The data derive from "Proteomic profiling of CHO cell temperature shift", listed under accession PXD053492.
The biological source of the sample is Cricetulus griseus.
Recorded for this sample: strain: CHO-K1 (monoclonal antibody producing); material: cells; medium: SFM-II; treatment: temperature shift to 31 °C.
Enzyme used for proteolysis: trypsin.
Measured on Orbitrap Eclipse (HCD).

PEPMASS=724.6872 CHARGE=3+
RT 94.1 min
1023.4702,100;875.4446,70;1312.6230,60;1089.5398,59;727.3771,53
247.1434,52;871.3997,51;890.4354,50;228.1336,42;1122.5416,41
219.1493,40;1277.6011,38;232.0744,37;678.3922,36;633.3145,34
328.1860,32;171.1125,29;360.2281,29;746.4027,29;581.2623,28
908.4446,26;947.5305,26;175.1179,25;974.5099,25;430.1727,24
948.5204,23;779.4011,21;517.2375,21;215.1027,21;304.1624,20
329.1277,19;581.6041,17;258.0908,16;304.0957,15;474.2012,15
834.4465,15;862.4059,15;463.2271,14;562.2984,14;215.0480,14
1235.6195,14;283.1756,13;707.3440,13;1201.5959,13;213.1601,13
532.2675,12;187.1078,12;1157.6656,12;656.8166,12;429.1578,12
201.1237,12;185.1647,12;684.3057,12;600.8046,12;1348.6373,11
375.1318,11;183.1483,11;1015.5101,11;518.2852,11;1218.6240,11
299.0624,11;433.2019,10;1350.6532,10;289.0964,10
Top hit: FVLAPC[Carbamidomethyl]ATPAEAFIQHDER
Confidence: high
Mods: carbamidomethylation on C6 | Formula: C97H146N26O29S | Monoisotopic mass: 2171.0470 Da | Share of listed intensity explained: 24% | Protein: Protein arginine methyltransferase NDUFAF7 (Ndufaf7, A0A9J7GFV5) | Observed mass: 2171.040 Da | Order not shown by the fragments: F1-V2, P5-A7, P9-E11, A12-I14, Q15-D17
Assignments:
1023.4702,100 = ?;875.4446,70 = ?;1312.6230,60 = y_11;1089.5398,59 = ?;727.3771,53 = ?
247.1434,52 = b_2;871.3997,51 = y_15(2+);890.4354,50 = ?;228.1336,42 = ?;1122.5416,41 = ?
219.1493,40 = a_2;1277.6011,38 = ?;232.0744,37 = ?;678.3922,36 = ?;633.3145,34 = ?
328.1860,32 = ?;171.1125,29 = ?;360.2281,29 = b_3;746.4027,29 = ?;581.2623,28 = ?
908.4446,26 = ?;947.5305,26 = ?;175.1179,25 = y_1;974.5099,25 = ?;430.1727,24 = int. PC[Carbamidomethyl]AT
948.5204,23 = ?;779.4011,21 = ?;517.2375,21 = ?;215.1027,21 = ?;304.1624,20 = y_2
329.1277,19 = int. APC[Carbamidomethyl];581.6041,17 = ?;258.0908,16 = ?;304.0957,15 = ?;474.2012,15 = ?
834.4465,15 = ?;862.4059,15 = y_15-H2O(2+);463.2271,14 = ?;562.2984,14 = ?;215.0480,14 = ?
1235.6195,14 = ?;283.1756,13 = ?;707.3440,13 = y_12(2+);1201.5959,13 = ?;213.1601,13 = ?
532.2675,12 = ?;187.1078,12 = ?;1157.6656,12 = ?;656.8166,12 = y_11(2+);429.1578,12 = ?
201.1237,12 = ?;185.1647,12 = ?;684.3057,12 = y_5;600.8046,12 = ?;1348.6373,11 = ?
375.1318,11 = ?;183.1483,11 = ?;1015.5101,11 = y_8;518.2852,11 = ?;1218.6240,11 = ?
299.0624,11 = ?;433.2019,10 = ?;1350.6532,10 = ?;289.0964,10 = ?
Likely interfering peptide: VAGMDVELTVEER/2 at m/z 724.36, with b_2 (171.1125), b_3 (228.1336), y_3 (433.2019), b_5 (474.2012), y_6 (746.4027), y_7 (875.4446), y_8 (974.5099), y_9 (1089.5398), y_11 (1277.6011), y_12 (1348.6373)